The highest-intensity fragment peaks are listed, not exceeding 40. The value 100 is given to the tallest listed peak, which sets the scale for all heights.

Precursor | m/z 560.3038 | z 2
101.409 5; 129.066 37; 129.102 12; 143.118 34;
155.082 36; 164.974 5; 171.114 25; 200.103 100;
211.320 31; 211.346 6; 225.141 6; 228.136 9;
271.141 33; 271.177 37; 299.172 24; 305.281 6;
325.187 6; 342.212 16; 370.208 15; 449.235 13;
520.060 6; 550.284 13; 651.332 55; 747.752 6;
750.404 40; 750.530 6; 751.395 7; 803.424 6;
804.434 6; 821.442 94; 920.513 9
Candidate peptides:
#1 AGAVAVTTSNTK | almost certain
Calculated monoisotopic mass: 1118.5932 Da
Precursor mass error: -0.1 ppm
Share of listed intensity explained: 77%
Bonds covered: 7 of 11
Residues whose order the peaks leave open: A1-G2, S9-K12
Assignments: 129.066 b2, 129.102 y1-H2O, 143.118 AV-CO internal, 171.114 AV internal, 200.103 b3, 228.136 GAV internal, 271.177 a4, 299.172 b4, 342.212 a5, 370.208 b5, 449.235 y4, 550.284 y5, 651.332 y6, 750.404 y7, 803.424 y8-H2O, 821.442 y8, 920.513 y9

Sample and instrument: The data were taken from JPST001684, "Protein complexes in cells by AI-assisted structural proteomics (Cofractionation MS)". The sample was prepared from Bacillus subtilis subsp. subtilis str. 168. B. subtilis 168 cells crosslinked in cell with DSSO or untreated, lysed, native size-exclusion co-fractionation, trypsin digestion, C18 cleanup; label-free LC-MS/MS on Q Exactive HF with Ultimate 3000, 90 min gradient; MaxQuant peak lists. Recorded for this sample: strain: 168. The protease here was trypsin.